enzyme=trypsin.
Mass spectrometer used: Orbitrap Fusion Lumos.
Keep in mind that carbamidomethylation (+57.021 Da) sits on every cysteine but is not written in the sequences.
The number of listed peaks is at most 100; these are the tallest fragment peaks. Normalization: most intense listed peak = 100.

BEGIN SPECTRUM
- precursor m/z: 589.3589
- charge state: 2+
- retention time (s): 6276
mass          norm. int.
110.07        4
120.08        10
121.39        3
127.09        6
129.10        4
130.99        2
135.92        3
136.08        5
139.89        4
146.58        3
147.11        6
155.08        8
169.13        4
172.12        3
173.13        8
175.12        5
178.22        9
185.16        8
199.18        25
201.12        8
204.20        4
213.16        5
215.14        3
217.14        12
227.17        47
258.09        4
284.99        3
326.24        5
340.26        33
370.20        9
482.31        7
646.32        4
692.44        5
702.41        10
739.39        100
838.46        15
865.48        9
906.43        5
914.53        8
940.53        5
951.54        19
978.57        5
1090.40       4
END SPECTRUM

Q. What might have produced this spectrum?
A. LLLVPCPPLR, probability 99%

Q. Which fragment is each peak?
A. 739.39: y6; 227.17: b2; 340.26: b3; 199.18: a2; 951.54: y8; 838.46: y7; 370.20: y6++; 185.16: internal LV-CO; 482.31: y4; 326.24: internal LLV; 213.16: internal LV; 175.12: y1; 258.09: internal PC

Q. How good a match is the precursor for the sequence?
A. The calculated value is m/z 589.3599, and the resulting error is -1.7 ppm.

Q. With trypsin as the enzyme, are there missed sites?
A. No site was missed.

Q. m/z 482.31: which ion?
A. mz=482.31; ion=y4; description=the last 4 residues (PPLR), charge 1+

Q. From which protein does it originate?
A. ATPase family gene 2 protein homolog B (AFG2B, Q9BVQ7), residues 99 to 108.